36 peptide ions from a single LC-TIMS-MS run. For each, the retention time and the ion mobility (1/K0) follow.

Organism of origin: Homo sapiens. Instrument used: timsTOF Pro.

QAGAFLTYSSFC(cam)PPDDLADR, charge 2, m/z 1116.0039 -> 1/K0 1.250, RT 78.3 min
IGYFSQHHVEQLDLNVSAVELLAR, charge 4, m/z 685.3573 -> 1/K0 0.968, RT 81.4 min
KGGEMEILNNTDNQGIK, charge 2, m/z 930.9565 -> 1/K0 1.107, RT 41.8 min
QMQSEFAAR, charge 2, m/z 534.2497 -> 1/K0 0.876, RT 26.6 min
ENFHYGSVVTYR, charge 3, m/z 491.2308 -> 1/K0 0.771, RT 41.6 min
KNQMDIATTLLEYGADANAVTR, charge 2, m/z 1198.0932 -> 1/K0 1.322, RT 81.0 min
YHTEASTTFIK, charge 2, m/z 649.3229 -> 1/K0 0.944, RT 30.7 min
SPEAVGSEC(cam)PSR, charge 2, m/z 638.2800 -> 1/K0 0.899, RT 21.2 min
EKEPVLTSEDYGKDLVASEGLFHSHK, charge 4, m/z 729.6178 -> 1/K0 1.016, RT 59.1 min
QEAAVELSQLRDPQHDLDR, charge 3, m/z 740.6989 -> 1/K0 0.975, RT 64.7 min
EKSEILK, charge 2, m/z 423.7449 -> 1/K0 0.810, RT 3.5 min
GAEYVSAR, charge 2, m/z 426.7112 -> 1/K0 0.786, RT 17.0 min
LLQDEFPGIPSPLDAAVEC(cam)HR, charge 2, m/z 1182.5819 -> 1/K0 1.274, RT 82.8 min
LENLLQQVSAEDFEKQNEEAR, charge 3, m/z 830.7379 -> 1/K0 0.971, RT 67.6 min
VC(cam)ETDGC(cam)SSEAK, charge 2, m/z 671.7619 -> 1/K0 0.922, RT 12.3 min
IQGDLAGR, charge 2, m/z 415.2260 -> 1/K0 0.778, RT 20.4 min
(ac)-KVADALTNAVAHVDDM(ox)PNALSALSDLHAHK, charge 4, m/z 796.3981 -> 1/K0 1.059, RT 85.2 min
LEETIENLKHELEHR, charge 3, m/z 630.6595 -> 1/K0 0.882, RT 49.8 min
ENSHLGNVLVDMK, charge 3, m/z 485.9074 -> 1/K0 0.771, RT 46.4 min
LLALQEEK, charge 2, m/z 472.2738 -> 1/K0 0.842, RT 37.1 min
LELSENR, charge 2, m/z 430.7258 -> 1/K0 0.787, RT 24.3 min
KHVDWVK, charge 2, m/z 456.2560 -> 1/K0 0.810, RT 3.1 min
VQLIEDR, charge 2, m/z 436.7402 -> 1/K0 0.789, RT 31.5 min
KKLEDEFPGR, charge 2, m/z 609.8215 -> 1/K0 0.913, RT 25.5 min
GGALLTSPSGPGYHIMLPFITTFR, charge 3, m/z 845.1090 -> 1/K0 0.958, RT 98.7 min
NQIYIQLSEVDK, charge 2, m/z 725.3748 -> 1/K0 0.997, RT 58.4 min
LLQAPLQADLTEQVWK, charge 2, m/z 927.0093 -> 1/K0 1.151, RT 81.1 min
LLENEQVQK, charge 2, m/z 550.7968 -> 1/K0 0.875, RT 26.4 min
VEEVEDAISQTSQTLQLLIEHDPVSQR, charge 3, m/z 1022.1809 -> 1/K0 1.057, RT 103.1 min
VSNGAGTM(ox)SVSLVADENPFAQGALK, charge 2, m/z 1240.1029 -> 1/K0 1.324, RT 73.9 min
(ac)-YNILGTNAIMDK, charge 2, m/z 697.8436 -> 1/K0 0.966, RT 70.4 min
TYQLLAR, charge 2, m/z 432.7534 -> 1/K0 0.841, RT 52.9 min
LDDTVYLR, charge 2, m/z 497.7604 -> 1/K0 0.852, RT 44.1 min
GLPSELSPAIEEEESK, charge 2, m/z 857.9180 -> 1/K0 1.066, RT 57.5 min
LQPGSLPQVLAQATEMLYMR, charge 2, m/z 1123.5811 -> 1/K0 1.260, RT 107.9 min
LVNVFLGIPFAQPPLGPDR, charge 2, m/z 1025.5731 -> 1/K0 1.207, RT 103.7 min